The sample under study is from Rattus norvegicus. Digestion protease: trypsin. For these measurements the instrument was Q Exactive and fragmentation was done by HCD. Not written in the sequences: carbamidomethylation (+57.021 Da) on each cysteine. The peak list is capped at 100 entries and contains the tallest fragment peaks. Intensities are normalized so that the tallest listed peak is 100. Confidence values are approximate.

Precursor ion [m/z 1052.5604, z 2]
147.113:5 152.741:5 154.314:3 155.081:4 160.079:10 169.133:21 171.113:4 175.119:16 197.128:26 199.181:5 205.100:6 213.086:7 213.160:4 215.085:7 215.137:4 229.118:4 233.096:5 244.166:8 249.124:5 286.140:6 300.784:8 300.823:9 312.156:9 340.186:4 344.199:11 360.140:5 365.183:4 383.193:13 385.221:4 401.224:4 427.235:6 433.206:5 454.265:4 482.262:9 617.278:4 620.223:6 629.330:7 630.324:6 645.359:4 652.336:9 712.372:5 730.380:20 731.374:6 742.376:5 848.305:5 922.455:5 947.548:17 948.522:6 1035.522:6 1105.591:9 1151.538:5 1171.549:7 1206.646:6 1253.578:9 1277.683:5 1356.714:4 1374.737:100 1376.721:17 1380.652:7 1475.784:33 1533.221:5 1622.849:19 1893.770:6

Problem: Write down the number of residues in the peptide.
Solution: It has 21 residues.

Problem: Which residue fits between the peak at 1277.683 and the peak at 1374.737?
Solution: The gap amounts to 97.054; the matching residue is proline (P) at residue mass 97.053.

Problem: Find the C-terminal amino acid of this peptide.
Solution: Arginine (R).

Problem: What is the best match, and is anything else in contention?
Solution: GLDPVFTPATGTPVVGGLSYR (confidence 99%)

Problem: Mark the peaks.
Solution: y1 at 175.119, y6 at 652.336, y11 at 1105.591, y12 at 1206.646, y13 at 1277.683, y14 at 1374.737, y15 at 1475.784, y16 at 1622.849, b2 at 171.113, b3 at 286.140, b4 at 383.193, b5 at 482.262, b6 at 629.330, b7 at 730.380, y14-H2O at 1356.714, b4-H2O at 365.183, b7-H2O at 712.372, a5 at 454.265, PV-CO internal at 169.133, PV internal at 197.128, DP internal at 213.086, LD internal at 229.118, FT internal at 249.124, DPV internal at 312.156, PVF internal at 344.199

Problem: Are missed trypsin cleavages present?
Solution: Count: 0.

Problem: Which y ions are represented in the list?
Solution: y1, y6, y11, y12, y13, y14, y15 and y16.